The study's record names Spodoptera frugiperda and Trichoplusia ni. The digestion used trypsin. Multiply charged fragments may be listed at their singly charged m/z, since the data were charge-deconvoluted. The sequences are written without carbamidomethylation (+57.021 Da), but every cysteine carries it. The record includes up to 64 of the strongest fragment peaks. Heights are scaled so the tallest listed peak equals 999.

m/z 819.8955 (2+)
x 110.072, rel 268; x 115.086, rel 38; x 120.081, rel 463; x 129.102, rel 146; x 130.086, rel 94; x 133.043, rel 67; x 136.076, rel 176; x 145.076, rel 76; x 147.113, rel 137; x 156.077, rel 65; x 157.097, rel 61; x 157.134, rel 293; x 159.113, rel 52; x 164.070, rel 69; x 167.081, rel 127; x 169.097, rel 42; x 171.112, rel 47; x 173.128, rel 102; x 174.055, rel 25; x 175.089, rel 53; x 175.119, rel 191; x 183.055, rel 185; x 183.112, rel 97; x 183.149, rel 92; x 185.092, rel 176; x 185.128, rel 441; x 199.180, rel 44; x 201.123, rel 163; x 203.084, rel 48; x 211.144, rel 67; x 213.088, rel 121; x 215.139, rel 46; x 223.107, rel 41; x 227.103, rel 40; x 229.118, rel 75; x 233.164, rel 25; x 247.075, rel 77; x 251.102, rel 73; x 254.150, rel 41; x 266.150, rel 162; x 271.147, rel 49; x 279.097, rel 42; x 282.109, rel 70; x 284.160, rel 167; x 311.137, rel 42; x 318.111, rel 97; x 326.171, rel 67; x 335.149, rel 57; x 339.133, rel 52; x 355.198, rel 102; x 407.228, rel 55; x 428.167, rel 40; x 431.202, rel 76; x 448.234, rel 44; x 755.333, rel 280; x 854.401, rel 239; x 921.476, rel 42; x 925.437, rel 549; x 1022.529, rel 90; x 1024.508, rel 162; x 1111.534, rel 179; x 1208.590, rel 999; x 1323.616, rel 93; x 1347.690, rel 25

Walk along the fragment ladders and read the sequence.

Precursor m/z 819.8955 at 2+ works out to 1637.776 Da neutral mass.

Series: y; read from: C-terminus; start: water plus a proton (19.018):
y1 175.119: +156.101 = R
y2 335.149: +160.030 = C(+57.02)
y3 448.234: +113.085 = L/I
y5 755.333: +307.099 = possibly C(+57.02) + F (order not shown)
y6 854.401: +99.068 = V
y7 925.437: +71.036 = A
y8 1024.508: +99.071 = V
y9 1111.534: +87.026 = S
y10 1208.590: +97.056 = P
y11 1323.616: +115.026 = D
Step from the last y ion to MH+: 315.17 = an unassigned stretch

Together the steps give <315.17>DPSVAV<307.099>LCR, with each open stretch written as its mass. I and L are not distinguished.

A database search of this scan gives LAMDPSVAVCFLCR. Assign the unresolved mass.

315.17 = LAM (calculated 315.162)
307.099 = C(cam)F (calculated 307.099)
Peptide mass: 1637.773 Da (calculated).

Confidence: high, 99%
What each peak is:
mz,ion
120.081,F immonium
133.043,C(cam) immonium
157.097,int. PS-CO
157.134,a2
167.081,int. PS-H2O
171.112,int. VA
175.089,int. AM-CO
175.119,y1
185.092,int. PS
185.128,b2
203.084,int. AM
213.088,int. DP
247.075,int. MD
266.150,int. PSV-H2O
284.160,int. PSV
318.111,int. AMD
335.149,y2
355.198,int. PSVA
448.234,y3
755.333,y5
854.401,y6
925.437,y7
1024.508,y8
1111.534,y9
1208.590,y10
1323.616,y11